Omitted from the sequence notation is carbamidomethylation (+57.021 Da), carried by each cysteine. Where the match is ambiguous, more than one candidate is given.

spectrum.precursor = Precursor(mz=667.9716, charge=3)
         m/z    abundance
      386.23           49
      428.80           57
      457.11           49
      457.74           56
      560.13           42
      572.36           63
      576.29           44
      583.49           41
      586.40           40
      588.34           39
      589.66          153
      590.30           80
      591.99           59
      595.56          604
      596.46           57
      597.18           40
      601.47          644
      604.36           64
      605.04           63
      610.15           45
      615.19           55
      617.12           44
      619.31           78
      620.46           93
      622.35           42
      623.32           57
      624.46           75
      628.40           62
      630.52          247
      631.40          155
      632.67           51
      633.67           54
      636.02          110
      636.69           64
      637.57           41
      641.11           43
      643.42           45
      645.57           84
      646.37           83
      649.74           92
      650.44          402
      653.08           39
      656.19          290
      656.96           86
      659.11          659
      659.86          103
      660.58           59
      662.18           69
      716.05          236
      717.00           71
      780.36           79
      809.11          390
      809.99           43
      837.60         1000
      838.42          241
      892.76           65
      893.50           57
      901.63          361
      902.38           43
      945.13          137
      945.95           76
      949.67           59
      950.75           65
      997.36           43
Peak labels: 572.36 b(6), 601.47 y(16)+++, 630.52 y(17)+++, 716.05 y(12)++, 780.36 y(13)++, 809.11 y(14)++ or b(15)++, 837.60 y(15)++, 901.63 y(16)++, 945.13 y(17)++
Proposed sequence: LSQGGETCQQGCPGRNPR
Confidence in the match: confident
Elemental formula: C77H128N30O29S2
Theoretical neutral mass: 2000.8905 Da
Share of listed intensity explained: 37%
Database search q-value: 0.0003
Peptide ends: one end was not made by the enzyme
Order not fixed by the main ion series: T7-R18

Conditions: Experimental condition: run type: standard; material: synthetic tryptic peptide pool. For these measurements the instrument was Orbitrap Fusion ETD and fragmentation was done by CID. Expect fragment mass errors of up to 0.5 m/z. Material: synthetic peptides.